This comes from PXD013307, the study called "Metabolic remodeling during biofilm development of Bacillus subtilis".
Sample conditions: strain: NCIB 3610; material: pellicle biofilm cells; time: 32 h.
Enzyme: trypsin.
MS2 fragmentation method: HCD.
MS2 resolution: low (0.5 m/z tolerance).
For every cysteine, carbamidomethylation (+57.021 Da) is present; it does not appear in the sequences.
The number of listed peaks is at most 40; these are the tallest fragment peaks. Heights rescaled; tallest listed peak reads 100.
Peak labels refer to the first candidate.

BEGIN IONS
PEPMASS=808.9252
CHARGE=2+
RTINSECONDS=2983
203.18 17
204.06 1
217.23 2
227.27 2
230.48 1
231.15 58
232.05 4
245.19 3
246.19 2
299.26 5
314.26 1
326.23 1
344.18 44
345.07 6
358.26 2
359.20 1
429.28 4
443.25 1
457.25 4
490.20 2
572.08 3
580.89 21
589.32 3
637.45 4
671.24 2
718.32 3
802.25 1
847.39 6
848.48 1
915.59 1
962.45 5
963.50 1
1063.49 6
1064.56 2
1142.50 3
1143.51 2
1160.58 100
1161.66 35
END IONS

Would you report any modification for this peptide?
No.

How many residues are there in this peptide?
Length: 14 residues.

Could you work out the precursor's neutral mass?
Multiplying (m/z − 1.00728) by 2 gives a neutral mass of 1615.836 Da.

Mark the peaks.
203.18,a2
231.15,b2
344.18,b3
429.28,a4
457.25,b4
490.20,y4
580.89,y10²⁺
589.32,y5
718.32,y6
847.39,y7
848.48,y7 iso1
962.45,y8
963.50,y8 iso1
1063.49,y9
1064.56,y9 iso1
1142.50,y10-H2O
1160.58,y10
1161.66,y10 iso1

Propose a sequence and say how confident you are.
{"VMIIPTDEEVMIAR": "99%"}

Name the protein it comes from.
Acetate kinase (ackA, P37877), residues 375 to 388.

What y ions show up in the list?
y4, y5, y6, y7, y8, y9 and y10.